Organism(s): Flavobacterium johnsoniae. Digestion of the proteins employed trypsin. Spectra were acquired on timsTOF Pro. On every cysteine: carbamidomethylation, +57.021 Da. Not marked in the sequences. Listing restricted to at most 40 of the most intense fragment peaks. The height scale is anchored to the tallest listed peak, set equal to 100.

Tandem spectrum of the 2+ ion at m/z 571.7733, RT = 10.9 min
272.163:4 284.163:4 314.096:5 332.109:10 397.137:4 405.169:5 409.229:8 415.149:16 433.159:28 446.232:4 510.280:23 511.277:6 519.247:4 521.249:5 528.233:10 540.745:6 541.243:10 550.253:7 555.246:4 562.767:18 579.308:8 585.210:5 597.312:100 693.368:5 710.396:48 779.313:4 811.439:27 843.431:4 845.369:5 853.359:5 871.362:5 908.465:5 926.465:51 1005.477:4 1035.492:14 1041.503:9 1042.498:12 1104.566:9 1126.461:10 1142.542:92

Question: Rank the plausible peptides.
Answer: TDDTISTHPR (0.99)

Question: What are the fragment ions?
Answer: b3-H2O (314.096) | b3 (332.109) | y3 (409.229) | b4-H2O (415.149) | b4 (433.159) | y4 (510.280) | y9++ (521.249) | b5-H2O (528.233) | p-H2O++ (562.767) | y5-H2O (579.308) | y5 (597.312) | y6-NH3 (693.368) | y6 (710.396) | y7 (811.439) | b8-H2O (853.359) | b8 (871.362) | y8-H2O (908.465) | y8 (926.465) | y9 (1041.503) | p (1142.542)